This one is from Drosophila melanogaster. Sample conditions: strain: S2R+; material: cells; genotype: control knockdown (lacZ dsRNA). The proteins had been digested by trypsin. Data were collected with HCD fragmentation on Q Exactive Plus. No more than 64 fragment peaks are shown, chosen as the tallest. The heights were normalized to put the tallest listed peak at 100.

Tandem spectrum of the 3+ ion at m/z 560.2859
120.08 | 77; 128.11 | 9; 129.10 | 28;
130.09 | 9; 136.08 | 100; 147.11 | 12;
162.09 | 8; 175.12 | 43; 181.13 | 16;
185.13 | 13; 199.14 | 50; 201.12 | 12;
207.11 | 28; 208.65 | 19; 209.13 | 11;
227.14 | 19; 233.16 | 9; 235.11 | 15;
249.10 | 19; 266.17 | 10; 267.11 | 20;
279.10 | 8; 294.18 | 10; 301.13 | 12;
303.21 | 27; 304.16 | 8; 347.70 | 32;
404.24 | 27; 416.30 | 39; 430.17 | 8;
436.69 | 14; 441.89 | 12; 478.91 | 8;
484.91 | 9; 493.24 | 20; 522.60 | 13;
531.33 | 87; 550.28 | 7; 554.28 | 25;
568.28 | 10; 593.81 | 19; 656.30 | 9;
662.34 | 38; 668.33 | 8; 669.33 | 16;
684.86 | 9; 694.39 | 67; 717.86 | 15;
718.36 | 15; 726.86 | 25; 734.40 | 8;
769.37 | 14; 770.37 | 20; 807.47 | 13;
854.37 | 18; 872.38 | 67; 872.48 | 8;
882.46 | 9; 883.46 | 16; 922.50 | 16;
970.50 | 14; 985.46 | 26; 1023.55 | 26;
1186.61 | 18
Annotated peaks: imm(Y) at 136.08, y4 at 531.33, b7 at 872.38, y5 at 694.39, a2 at 199.14, y1 at 175.12, y3 at 416.30, y10(2+) at 662.34, y5(2+) at 347.70, y2 at 303.21, y6(2+) at 404.24, b8 at 985.46, y8 at 1023.55, y11(2+) at 726.86, prec-H2O(3+) at 554.28, EH internal at 267.11, b4 at 493.24, y3(2+) at 208.65, b2 at 227.14, EH-H2O internal at 249.10, y9(2+) at 593.81, y9 at 1186.61, b7-H2O at 854.37, y7 at 922.50, y11-H2O(2+) 13C at 718.36, y11-H2O(2+) at 717.86, b7(2+) at 436.69, y6 at 807.47, y12(3+) at 522.60, HY internal at 301.13, y10(3+) at 441.89, b2-H2O at 209.13, y4(2+) at 266.17, b5 at 656.30, y11(3+) at 484.91, EHY internal at 430.17, YD internal at 279.10
Putative IDs:
  [Acetyl]-ALEHYTDLYDIKR (prob. 85%)
  something else (prob. 15%)
Elemental formula: C76H115N19O24
Monoisotopic mass: 1677.8362 Da
Mass error: -0.2 ppm
Bonds covered: 12 of 12
Precursor neutral mass: 1677.836 Da
Residues the ladder does not order: none